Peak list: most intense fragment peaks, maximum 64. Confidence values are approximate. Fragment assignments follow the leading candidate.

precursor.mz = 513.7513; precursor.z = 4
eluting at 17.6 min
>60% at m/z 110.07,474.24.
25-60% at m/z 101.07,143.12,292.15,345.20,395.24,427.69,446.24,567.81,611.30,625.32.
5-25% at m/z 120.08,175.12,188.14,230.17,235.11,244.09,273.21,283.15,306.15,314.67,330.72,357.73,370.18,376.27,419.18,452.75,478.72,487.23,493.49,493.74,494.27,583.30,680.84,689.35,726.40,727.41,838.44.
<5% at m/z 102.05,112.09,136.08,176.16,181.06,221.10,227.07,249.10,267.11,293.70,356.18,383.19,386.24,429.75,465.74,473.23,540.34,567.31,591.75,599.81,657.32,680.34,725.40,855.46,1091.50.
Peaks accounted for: y1 +R 175.12, y3^2 +QK[+229.1629] 330.72, y4^2 +E 395.24, y5^2 +D 452.75, y7^2 +FM[+15.9949] 599.81, y8^2 +D 657.32, b1 +[+229.1629]-D 345.20, b2 +E 474.24, b3 +H 611.30, b3^2 306.15, b4^2 +Q 370.18, b5^2 +D 427.69, y4-H2O^2 386.24, y7-CH4SO^2 567.81, y8-CH4SO^2 625.32, b5-NH3^2 419.18, a2 446.24, a3 583.30, QD internal 244.09, EH-H2O internal 249.10, EH internal 267.11, imm(Q) 101.07, imm(E) 102.05, imm(H) 110.07, imm(R-NH3) 112.09, imm(F) 120.08, whole tag 230.17
Interpretation: [+229.1629]-DEHQDFM[+15.9949]DEQK[+229.1629]R
Assignment confidence: confident, 99%
Next best: none found
Modified residues: a TMT 6/10/11-plex tag on the N-terminus, oxidation on M7 and a TMT 6/10/11-plex tag on K11
Error: -1.1 ppm
Share of listed intensity explained: 66%
Bond coverage: 9 of 11
Organism: Homo sapiens
Precursor neutral mass: 2050.976 Da
Order not fixed by the main ion series: F6-M7, Q10-K11

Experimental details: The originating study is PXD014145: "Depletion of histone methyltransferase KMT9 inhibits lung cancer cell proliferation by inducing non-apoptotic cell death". Material from Homo sapiens was analysed. The study asks what the histone methyltransferase KMT9 does in lung cancer cells. A549 lung adenocarcinoma cells were transfected with control siRNA or siRNA against KMT9alpha (4 replicates each), and proteomes were compared by TMT multiplexing alongside RNA-Seq and functional assays. The digestion used trypsin. Fragmentation: HCD; instrument: Q Exactive.